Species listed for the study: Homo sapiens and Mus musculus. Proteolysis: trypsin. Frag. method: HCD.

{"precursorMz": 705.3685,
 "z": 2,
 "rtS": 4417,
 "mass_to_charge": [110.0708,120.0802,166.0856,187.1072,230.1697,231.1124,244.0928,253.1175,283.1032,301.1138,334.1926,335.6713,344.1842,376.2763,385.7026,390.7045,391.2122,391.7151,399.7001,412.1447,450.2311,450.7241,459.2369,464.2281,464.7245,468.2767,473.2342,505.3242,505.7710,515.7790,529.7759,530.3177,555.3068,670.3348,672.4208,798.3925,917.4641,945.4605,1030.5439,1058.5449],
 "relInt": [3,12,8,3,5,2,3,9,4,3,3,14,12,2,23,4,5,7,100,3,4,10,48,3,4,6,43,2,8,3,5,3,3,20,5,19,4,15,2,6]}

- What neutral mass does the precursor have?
  It is 1408.722 Da, since (m/z − 1.00728) × 2 gives that value.

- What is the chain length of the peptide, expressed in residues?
  10 residues long.

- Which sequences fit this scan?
  [+229.1629]-THSDQFLVSF
Conf.: confident, 99%

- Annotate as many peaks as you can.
  110.07 → imm. H
120.08 → imm. F
166.09 → y1+
187.11 → int VS
230.17 → intact tag
244.09 → int DQ
253.12 → y2+
399.70 → b5++
464.23 → b6-H2O++
464.72 → b6-NH3++
468.28 → b2+
473.23 → b6++
529.78 → b7++
555.31 → b3+
670.33 → b4+
798.39 → b5+
917.46 → a6+
945.46 → b6+
1030.54 → a7+
1058.54 → b7+